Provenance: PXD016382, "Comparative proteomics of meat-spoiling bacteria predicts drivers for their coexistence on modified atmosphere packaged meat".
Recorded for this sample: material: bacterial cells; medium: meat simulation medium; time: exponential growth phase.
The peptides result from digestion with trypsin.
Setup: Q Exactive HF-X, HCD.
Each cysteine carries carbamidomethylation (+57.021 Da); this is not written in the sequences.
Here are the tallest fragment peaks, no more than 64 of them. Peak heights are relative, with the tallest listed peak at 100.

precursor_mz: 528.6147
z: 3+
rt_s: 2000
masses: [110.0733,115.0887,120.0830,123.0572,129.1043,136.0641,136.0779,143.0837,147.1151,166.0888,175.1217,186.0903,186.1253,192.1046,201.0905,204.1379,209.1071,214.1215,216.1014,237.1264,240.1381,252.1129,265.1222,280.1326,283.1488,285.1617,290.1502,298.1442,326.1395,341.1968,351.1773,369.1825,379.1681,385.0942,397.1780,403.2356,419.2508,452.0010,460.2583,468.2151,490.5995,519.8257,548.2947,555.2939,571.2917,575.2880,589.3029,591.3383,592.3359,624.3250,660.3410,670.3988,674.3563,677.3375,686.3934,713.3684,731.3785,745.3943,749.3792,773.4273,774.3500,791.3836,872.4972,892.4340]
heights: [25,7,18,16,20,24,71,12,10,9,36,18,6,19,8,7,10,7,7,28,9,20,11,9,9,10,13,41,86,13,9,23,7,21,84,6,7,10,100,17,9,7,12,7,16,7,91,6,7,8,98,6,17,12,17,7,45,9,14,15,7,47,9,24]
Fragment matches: 110.0733: Imm-H, 129.1043: y1-H2O, 147.1151: y1, 186.1253: y2-H2O, 204.1379: y2, 252.1129: b2, 341.1968: y3, 351.1773: b3, 490.5995: y14 3+, 555.2939: y5, 674.3563: y6-H2O, 731.3785: y7-H2O, 749.3792: y7
Assignment: (+43.01)-AHVNVGTIGHVDHGK 0.35; else something else 0.65
Observed mass: 1582.822 Da